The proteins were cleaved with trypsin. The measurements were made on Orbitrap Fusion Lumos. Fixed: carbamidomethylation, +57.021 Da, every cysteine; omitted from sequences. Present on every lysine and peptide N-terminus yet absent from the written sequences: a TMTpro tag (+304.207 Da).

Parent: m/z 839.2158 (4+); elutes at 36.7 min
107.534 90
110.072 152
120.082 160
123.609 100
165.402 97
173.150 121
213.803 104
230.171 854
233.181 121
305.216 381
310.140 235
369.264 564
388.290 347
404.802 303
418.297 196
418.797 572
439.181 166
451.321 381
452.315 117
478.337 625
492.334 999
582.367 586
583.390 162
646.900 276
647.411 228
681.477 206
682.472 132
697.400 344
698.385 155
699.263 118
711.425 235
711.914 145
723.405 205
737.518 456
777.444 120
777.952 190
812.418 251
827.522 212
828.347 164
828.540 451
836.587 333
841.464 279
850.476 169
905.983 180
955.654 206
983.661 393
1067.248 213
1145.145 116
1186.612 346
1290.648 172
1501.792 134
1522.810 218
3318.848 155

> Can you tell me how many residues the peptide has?
18 residues long.

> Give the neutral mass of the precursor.
Applying (m/z − 1.00728) × 4 yields 3352.834 Da.

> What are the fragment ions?
y1: 451.321
y2: 582.367
y3: 697.400
y4: 812.418
y7++: 723.405
b1: 737.518
b1++: 369.264
b2: 836.587
b2++: 418.797
b3: 983.661
b3++: 492.334
b6++: 646.900
b7++: 711.425
b9++: 841.464
a3: 955.654
internal PPD: 310.140
imm. F: 120.082
tag ion: 305.216

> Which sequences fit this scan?
KVFPPDEMEQVSNKDDMK
Reliability: 0.99

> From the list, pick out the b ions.
b1, b2, b3, b6, b7 and b9.

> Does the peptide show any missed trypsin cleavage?
The missed-cleavage count is 2, with no cut after K1 and K14.

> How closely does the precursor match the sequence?
+5.6 ppm, based on a calculated m/z of 839.2111.

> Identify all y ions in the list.
y1, y2, y3, y4 and y7.